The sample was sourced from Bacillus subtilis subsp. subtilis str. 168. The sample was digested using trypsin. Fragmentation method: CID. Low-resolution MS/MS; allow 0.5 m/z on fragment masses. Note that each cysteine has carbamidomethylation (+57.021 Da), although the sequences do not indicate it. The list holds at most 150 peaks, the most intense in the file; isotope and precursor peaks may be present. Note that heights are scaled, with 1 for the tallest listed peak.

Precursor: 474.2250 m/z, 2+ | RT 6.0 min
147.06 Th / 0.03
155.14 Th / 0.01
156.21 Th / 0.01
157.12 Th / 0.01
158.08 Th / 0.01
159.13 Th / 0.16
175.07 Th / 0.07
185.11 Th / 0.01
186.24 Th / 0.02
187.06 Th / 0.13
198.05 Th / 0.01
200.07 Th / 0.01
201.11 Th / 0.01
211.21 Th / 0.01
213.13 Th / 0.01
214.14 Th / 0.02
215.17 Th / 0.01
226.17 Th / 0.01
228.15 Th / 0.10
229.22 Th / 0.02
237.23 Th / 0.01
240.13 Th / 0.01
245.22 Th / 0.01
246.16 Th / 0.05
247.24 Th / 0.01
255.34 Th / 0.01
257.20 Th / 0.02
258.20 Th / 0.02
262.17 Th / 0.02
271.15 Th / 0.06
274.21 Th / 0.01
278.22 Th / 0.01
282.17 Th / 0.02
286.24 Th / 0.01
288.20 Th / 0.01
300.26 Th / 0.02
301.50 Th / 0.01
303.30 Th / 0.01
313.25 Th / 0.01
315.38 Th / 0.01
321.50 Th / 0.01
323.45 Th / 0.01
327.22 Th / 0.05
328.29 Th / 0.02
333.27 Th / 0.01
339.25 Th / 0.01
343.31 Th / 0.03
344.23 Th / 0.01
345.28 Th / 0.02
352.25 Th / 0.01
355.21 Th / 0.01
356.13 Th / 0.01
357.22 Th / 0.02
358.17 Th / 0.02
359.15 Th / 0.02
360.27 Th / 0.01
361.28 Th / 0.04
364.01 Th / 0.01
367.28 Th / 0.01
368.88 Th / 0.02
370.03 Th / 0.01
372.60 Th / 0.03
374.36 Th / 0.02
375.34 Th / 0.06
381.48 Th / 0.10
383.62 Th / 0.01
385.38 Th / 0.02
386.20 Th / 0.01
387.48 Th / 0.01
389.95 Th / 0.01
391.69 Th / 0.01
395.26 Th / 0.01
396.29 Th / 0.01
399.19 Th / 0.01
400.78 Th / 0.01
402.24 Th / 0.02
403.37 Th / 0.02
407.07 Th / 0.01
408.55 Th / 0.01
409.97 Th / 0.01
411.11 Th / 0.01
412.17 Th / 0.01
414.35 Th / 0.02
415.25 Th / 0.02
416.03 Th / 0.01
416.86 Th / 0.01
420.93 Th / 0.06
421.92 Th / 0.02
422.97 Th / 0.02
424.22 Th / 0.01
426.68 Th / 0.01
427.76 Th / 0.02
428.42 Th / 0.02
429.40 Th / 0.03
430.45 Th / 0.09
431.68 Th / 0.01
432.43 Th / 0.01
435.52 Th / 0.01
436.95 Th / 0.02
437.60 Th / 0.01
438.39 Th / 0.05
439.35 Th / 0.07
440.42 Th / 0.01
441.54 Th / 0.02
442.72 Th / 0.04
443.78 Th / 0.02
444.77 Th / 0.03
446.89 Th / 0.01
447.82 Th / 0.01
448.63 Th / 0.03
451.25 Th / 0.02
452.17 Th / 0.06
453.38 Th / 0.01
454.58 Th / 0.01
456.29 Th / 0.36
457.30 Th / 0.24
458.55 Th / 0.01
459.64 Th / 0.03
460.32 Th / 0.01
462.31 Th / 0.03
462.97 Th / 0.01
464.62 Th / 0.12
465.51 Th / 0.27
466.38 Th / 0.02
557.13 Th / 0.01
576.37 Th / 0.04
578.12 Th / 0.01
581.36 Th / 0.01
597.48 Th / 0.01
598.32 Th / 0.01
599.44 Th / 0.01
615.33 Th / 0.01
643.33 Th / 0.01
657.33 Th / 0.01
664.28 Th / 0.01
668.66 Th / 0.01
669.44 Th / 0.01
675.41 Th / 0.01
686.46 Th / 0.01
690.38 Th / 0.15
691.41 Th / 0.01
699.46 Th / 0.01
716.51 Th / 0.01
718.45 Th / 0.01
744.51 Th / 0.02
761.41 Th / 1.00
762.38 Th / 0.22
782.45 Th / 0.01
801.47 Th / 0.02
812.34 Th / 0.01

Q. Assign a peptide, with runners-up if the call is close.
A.
#1 SVANNEADK	confident

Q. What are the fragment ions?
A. y1 (147.06), a2 (159.13), b2 (187.06), b3 (258.20), y2 (262.17), y7++ (381.48), y4 (462.31), precursor-H2O++ (465.51), y5 (576.37), y6 (690.38), y6 M+1 (691.41), y7 (761.41), y7 M+1 (762.38)

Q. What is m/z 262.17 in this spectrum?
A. Peak at m/z 262.17, assigned y2: the last 2 residues (DK), charge 1+.

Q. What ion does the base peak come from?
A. The annotation at m/z 761.41 is y7, which stands for the last 7 residues (ANNEADK), charge 1+.